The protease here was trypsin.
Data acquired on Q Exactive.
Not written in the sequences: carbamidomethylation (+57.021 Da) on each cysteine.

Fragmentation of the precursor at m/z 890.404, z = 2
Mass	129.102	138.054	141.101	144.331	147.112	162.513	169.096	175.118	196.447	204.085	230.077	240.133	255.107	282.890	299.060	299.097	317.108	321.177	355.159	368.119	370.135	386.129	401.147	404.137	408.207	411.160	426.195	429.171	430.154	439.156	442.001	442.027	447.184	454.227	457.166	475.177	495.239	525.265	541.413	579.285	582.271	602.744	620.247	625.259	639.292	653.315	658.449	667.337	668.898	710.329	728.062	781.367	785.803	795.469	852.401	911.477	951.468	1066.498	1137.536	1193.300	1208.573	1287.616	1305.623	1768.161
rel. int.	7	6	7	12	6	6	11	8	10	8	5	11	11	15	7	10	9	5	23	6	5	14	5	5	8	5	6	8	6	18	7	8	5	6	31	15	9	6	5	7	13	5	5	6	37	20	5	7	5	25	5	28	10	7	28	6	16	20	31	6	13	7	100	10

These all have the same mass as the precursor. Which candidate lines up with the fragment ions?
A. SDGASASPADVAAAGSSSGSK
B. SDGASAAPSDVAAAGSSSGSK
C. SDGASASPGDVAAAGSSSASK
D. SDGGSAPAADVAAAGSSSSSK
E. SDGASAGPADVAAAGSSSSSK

Chosen: D (SDGGSAPAADVAAAGSSSSSK). Matched b and y ion counts: 1 for A, 1 for B, 1 for C, 18 for D and 12 for E.

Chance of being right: 99%
Fragment annotation: {"147.11": "y1", "321.18": "y3", "408.21": "y4", "495.24": "y5", "582.27": "y6", "639.29": "y7", "710.33": "y8", "781.37": "y9", "852.40": "y10", "951.47": "y11", "1066.50": "y12", "1137.54": "y13", "1208.57": "y14", "1305.62": "y15", "653.32": "y15^2", "317.11": "b4", "404.14": "b5", "475.18": "b6", "129.10": "y1-H2O", "1287.62": "y15-H2O", "299.10": "b4-H2O", "386.13": "b5-H2O", "457.17": "b6-H2O", "625.26": "b8-H2O", "447.18": "a6", "141.10": "internal AP-CO", "169.10": "internal AP", "230.08": "internal DGG", "240.13": "internal APA", "355.16": "internal PAAD", "454.23": "internal PAADV", "525.27": "internal PAADVA"}